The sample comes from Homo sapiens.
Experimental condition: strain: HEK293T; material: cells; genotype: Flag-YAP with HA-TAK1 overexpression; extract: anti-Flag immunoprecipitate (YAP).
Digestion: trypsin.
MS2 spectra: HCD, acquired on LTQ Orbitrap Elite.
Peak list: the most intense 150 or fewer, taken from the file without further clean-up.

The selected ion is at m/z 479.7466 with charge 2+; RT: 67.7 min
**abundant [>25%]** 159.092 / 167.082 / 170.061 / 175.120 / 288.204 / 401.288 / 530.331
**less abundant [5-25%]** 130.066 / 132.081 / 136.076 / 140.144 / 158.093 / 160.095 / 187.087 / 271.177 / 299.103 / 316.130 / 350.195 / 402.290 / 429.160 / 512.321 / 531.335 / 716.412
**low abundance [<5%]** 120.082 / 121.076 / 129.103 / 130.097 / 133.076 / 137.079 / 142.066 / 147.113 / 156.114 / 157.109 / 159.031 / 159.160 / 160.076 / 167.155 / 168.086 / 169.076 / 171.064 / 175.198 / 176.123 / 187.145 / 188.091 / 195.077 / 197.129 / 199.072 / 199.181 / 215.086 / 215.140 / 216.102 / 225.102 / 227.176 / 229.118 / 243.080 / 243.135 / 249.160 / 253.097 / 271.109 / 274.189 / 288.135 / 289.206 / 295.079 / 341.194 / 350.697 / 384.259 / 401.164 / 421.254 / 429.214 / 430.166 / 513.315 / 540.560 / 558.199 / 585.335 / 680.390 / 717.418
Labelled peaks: y(1)+ +R (175.120), y(2)+ +L (288.204), y(3)+ +I (401.288), y(4)+ +E (530.331), y(5)+ +W (716.412), b(2)+ +[Gln->pyro-Glu]-QM (243.080), b(3)+ +W (429.160), b(4)+ +E (558.199), y(1)-H2O+ (157.109), y(1)-NH3+ (158.093), y(2)-NH3+ (271.177), y(3)-NH3+ (384.259), y(4)-H2O+ (512.321), y(5)-NH3++ (350.195), a(2)+ (215.086), a(3)+ (401.164), int(IL-CO) (199.181), int(EI-CO) (215.140), int(IL) (227.176), int(EI) (243.135), int(WE-CO) (288.135), int(WE) (316.130), int(WEI) (429.214), W immonium (159.092), W immonium M+1 (160.095), y(1)+ M+1 (176.123), y(2)+ M+1 (289.206), y(5)-NH3++ M+1 (350.697), y(3)+ M+1 (402.290), b(3)+ M+1 (430.166), y(4)+ M+1 (531.335), y(5)+ M+1 (717.418)
Candidates:
1. [Gln->pyro-Glu]-QMWEILR (almost certain)
Modified residues: cyclisation to pyroglutamate on the N-terminus; Monoisotopic mass: 957.4742 Da; Share of listed intensity explained: 68%; Cleavages seen: 5 of 6; Source protein: Pumilio homolog 3 (PUM3, Q15397); Residues: 140-146; Organism: Homo sapiens; Measured neutral mass: 957.479 Da